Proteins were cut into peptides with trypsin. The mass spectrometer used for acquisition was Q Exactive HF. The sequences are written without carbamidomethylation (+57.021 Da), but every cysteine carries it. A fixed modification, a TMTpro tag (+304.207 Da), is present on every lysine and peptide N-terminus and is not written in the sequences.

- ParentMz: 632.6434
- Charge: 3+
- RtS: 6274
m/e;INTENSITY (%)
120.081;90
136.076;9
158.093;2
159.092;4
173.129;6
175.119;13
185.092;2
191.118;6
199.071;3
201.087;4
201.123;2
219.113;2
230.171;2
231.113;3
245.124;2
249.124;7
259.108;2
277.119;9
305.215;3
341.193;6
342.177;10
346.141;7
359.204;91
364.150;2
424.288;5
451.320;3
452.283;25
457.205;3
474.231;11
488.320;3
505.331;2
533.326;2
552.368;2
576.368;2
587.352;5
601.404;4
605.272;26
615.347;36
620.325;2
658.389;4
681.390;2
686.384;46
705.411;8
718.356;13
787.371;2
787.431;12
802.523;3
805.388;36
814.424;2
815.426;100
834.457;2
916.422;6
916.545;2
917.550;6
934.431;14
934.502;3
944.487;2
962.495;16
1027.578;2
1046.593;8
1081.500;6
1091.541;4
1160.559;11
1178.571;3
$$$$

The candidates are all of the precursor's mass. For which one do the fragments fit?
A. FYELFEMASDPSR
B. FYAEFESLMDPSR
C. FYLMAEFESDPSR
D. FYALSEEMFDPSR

Best fit: B
Match counts for b and y ions: 5 for A, 15 for B, 5 for C and 6 for D.

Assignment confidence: very strong, 99%
What each peak is:
- b4, 815.426
- y3, 359.204
- F immonium, 120.081
- b3, 686.384
- b2, 615.347
- y7, 805.388
- y5, 605.272
- b1, 452.283
- b5, 962.495
- y8, 934.431
- y1, 175.119
- y6, 718.356
- a4, 787.431
- b7-H2O, 1160.559
- y4, 474.231
- y3-NH3, 342.177
- internal-EF, 277.119
- Y immonium, 136.076
- internal-EF-CO, 249.124
- internal-YAE-H2O, 346.141
- y9, 1081.500
- internal-SL-CO, 173.129
- y8-H2O, 916.422
- y3-H2O, 341.193
- a2, 587.352
- a1, 424.288
- b6, 1091.541
- a3, 658.389
- internal-AE, 201.087
- intact tag, 305.215
- a5, 934.502
- b7, 1178.571
- y4-NH3, 457.205
- internal-SL, 201.123
- internal-EF-H2O, 259.108
- internal-YAE, 364.150
- internal-PS, 185.092
- y2-NH3, 245.124
- y7-H2O, 787.371
- y1-NH3, 158.093
- b5-H2O, 944.487